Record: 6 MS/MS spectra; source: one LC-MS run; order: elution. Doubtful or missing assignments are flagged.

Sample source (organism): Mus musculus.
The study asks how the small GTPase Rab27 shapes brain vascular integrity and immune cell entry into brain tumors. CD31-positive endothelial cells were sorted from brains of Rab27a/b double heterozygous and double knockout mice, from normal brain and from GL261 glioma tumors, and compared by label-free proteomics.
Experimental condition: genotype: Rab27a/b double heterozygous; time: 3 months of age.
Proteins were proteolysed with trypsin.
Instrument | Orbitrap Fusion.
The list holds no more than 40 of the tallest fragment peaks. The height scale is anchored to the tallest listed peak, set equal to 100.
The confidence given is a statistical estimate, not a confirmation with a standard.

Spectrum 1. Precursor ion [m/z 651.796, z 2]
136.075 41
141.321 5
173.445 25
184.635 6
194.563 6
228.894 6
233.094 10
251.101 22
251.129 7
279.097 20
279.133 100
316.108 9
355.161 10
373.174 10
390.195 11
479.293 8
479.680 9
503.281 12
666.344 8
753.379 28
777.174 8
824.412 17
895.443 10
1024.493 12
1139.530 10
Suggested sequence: YDEAASYIQS(+27.99)K
Probability correct: 0.90
Alternatives: none found
Modified residues: formylation on S10; Matched intensity: 49%; Residues the ladder does not order: Q9-K11
Peak identities:
390.195,y3
503.281,y4
666.344,y5
753.379,y6
824.412,y7
895.443,y8
1024.493,y9
1139.530,y10
279.097,b2
373.174,y3-NH3
251.101,a2
136.075,imm Y

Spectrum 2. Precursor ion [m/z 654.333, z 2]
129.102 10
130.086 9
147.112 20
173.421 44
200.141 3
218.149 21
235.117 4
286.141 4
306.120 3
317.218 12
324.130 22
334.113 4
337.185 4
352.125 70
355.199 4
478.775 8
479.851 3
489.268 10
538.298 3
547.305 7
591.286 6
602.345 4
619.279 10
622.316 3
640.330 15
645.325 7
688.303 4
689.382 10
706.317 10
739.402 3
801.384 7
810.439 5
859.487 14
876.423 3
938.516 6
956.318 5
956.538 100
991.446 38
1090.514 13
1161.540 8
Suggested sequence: (+27.99)-GEHPGLSIGDVAK
Probability correct: 0.80
Alternatives: something else, 0.20
Peak identities:
147.112,y1
218.149,y2
317.218,y3
489.268,y5
602.345,y6
689.382,y7
859.487,y9
956.538,y10
478.775,y10^2
547.305,y11^2
352.125,b3
619.279,b6
706.317,b7
876.423,b9
991.446,b10
1090.514,b11
1161.540,b12
129.102,y1-H2O
130.086,y1-NH3
200.141,y2-H2O
938.516,y10-H2O
538.298,y11-H2O^2
334.113,b3-H2O
688.303,b7-H2O
801.384,b8-H2O
324.130,a3
591.286,a6
645.325,p-H2O^2
235.117,internal-HP
286.141,internal-IGD
355.199,internal-PGLS

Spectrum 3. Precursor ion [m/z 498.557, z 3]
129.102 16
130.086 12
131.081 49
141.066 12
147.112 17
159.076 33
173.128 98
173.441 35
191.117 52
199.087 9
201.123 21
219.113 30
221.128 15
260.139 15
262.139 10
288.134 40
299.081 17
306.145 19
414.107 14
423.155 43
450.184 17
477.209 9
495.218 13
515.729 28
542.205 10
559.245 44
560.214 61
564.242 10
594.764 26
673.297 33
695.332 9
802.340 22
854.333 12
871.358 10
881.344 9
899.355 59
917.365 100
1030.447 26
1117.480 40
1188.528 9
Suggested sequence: GTFASLS[+27.9949]ELHC[+58.0055]DK
Probability correct: 0.40
Alternatives: something else, 0.60
Peak identities:
147.112,y1
262.139,y2
423.155,y3
560.214,y4
673.297,y5
802.340,y6
917.365,y7
1030.447,y8
515.729,y8^2
1117.480,y9
559.245,y9^2
1188.528,y10
594.764,y10^2
159.076,b2
306.145,b3
129.102,y1-H2O
130.086,y1-NH3
542.205,y4-H2O
899.355,y7-H2O
450.184,y7-H2O^2
141.066,b2-H2O
288.134,b3-H2O
131.081,a2
173.128,internal-SL-CO
191.117,internal-FA-CO
201.123,internal-SL
219.113,internal-FA
299.081,internal-HC[+58.0055]
414.107,internal-HC[+58.0055]D
495.218,internal-S[+27.9949]ELH

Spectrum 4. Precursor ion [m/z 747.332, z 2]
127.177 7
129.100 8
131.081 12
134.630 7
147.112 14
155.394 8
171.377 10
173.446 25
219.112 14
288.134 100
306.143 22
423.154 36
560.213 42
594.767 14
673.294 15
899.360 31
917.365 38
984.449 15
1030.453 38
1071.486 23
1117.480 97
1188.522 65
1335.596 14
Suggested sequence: GTFASLS[+27.9949]ELHC[+58.0055]DK
Probability correct: 0.40
Alternatives: something else, 0.60
Peak identities:
147.112,y1
423.154,y3
560.213,y4
673.294,y5
917.365,y7
1030.453,y8
1117.480,y9
1188.522,y10
594.767,y10^2
1335.596,y11
306.143,b3
129.100,y1-H2O
899.360,y7-H2O
288.134,b3-H2O
131.081,a2
219.112,internal-FA

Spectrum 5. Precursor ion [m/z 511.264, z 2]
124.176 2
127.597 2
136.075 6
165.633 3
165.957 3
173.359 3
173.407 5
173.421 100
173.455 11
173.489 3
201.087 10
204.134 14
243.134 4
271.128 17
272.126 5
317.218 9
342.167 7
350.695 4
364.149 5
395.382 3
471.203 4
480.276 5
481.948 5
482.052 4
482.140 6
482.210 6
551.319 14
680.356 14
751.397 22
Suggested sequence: (+27.99)-EIAEAYLGK
Probability correct: 0.90
Alternatives: none found
Modified residues: formylation on the N-terminus; Matched intensity: 40%; Residues the ladder does not order: E1-I2, G8-K9
Peak identities:
204.134,y2
317.218,y3
480.276,y4
551.319,y5
680.356,y6
751.397,y7
271.128,b2
342.167,b3
471.203,b4
243.134,a2
364.149,internal-EAY
136.075,imm Y

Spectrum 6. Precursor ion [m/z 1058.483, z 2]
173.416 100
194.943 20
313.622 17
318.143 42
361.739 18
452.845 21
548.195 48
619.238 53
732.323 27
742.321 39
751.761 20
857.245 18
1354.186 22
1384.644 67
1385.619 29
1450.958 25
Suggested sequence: (+27.99)-AAFDDAIAELDTLSEESYK
Probability correct: 0.40
Alternatives: something else, 0.60
Peak identities:
742.321,y6
1384.644,y12
318.143,b3
548.195,b5
619.238,b6
732.323,b7